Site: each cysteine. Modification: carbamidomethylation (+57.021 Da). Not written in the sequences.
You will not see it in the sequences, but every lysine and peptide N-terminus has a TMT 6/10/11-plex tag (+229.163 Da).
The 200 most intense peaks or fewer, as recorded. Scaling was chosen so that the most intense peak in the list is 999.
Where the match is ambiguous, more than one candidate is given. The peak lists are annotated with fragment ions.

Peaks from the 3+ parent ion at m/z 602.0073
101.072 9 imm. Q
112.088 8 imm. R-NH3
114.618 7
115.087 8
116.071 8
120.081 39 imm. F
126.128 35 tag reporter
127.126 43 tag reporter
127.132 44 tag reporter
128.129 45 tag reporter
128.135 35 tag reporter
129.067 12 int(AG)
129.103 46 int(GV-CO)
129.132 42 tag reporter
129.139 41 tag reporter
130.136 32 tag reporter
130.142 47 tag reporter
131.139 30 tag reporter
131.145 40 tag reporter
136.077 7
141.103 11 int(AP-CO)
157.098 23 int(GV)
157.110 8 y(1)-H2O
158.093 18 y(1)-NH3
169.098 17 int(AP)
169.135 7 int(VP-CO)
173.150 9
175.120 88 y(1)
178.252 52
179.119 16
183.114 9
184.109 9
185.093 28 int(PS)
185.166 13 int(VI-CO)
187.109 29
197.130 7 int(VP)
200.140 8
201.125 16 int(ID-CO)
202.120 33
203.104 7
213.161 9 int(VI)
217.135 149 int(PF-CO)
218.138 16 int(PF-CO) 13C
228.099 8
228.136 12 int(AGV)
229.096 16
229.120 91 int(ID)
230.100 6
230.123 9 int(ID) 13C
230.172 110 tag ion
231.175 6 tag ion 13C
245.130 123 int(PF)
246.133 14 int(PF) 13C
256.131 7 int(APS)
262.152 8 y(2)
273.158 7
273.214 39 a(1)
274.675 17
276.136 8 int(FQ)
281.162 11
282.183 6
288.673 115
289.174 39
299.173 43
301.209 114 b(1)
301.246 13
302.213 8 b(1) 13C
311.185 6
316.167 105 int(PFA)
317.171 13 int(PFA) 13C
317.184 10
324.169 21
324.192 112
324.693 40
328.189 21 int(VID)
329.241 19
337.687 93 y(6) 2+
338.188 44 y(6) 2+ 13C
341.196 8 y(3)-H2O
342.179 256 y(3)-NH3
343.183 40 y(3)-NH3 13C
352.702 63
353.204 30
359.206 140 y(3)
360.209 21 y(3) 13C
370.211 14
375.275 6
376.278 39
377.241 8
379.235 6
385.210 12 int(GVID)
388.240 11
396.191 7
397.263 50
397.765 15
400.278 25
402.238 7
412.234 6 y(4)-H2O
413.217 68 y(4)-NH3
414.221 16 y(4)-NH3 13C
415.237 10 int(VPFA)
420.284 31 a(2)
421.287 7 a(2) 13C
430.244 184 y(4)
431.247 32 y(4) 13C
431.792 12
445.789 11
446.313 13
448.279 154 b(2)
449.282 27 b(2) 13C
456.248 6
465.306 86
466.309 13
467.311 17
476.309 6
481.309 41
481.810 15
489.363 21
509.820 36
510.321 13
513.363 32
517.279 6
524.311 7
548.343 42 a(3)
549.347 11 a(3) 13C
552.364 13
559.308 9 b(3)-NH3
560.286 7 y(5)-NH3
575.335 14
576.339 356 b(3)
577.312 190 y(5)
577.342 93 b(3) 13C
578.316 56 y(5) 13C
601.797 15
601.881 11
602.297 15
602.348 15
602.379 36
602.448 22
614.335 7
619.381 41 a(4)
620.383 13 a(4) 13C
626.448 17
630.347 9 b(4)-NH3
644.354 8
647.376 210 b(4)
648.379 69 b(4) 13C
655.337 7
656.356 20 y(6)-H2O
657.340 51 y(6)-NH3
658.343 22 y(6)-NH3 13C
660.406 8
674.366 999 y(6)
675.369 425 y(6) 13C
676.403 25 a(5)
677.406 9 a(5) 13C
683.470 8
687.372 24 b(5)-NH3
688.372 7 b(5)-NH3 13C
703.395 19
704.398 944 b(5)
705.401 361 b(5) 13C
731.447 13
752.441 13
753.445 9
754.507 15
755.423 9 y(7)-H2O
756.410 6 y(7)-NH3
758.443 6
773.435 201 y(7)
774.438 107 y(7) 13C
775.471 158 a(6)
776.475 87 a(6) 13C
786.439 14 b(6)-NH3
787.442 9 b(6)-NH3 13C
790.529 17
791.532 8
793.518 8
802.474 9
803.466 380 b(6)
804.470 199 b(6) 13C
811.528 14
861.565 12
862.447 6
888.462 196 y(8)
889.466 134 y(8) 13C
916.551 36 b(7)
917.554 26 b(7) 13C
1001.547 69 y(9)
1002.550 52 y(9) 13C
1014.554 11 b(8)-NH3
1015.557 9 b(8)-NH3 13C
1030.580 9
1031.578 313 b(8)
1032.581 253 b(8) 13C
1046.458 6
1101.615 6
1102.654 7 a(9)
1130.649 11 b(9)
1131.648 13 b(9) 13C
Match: AFQAGVIDVPFAPSR - 0.99
Mods: only the fixed ones
Elemental formula: C81[13C]4H131N20[15N]O22
Share of listed intensity explained: 84%
Cleavages seen: 14 of 14
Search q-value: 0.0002
Source protein: Glutamate mutase epsilon subunit (glmE, Q24SG9)
Residues: 398-412
Precursor neutral mass: 1803.000 Da
Order not shown by the fragments: none

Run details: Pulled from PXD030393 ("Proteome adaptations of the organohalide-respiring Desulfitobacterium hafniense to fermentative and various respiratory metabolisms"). The sample derives from Desulfitobacterium hafniense DCB-2. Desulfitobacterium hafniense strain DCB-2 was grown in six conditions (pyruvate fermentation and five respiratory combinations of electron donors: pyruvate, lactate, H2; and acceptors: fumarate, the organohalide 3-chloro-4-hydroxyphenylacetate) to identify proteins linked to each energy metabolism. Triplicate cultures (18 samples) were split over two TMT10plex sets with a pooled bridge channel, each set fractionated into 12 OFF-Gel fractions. Sample conditions: strain: DCB-2; material: cells; extract: OFF-Gel peptide fraction; fraction: 07. The protease here was trypsin. For these measurements the instrument was Orbitrap Fusion Lumos and fragmentation was done by HCD.